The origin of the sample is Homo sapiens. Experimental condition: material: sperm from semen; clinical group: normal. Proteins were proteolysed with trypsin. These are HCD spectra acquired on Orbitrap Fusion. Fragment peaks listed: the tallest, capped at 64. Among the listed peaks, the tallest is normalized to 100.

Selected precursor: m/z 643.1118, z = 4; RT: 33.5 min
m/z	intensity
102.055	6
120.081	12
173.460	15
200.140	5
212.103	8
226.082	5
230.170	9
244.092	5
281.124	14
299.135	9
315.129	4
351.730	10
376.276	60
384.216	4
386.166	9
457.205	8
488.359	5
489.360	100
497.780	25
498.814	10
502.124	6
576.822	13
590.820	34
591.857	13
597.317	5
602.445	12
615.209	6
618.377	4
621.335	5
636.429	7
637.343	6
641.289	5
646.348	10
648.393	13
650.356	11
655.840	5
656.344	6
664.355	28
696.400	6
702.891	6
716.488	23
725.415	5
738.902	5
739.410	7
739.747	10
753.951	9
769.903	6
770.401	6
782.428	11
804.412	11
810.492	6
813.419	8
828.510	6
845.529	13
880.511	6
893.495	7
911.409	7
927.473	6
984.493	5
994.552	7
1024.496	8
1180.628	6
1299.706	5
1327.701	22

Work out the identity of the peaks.
mz,ion
376.276,y1+ +K[+229.1629]
489.360,y2+ +L
602.445,y3+ +I
716.488,y4+ +N
845.529,y5+ +E
597.317,b3+ +[+229.1629]-TEH
384.216,b5++ +LG
880.511,b6+ +L
994.552,b7+ +N
497.780,b7++
1180.628,b8+ +W
590.820,b8++
1327.701,b9+ +F
664.355,b9++
769.903,b11++ +PN
813.419,b12++ +S
927.473,b14++ +VE
984.493,b15++ +N
828.510,y5-NH3+
893.495,y13-NH3++
655.840,b9-NH3++
804.412,b12-H2O++
1299.706,a9+
212.103,internal-PN
226.082,internal-EN-H2O
244.092,internal-EN
281.124,internal-PNS-H2O
299.135,internal-PNS
641.289,internal-PNSVEN
102.055,E immonium
120.081,F immonium
230.170,whole tag
656.344,b9-NH3++ M+1
770.401,b11++ M+1

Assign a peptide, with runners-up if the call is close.
[+229.1629]-TEHLGLNWFPNSVENILK[+229.1629]
Certainty: 0.99

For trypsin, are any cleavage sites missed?
Count: 0.

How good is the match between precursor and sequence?
+2.9 ppm, based on a calculated m/z of 643.1099.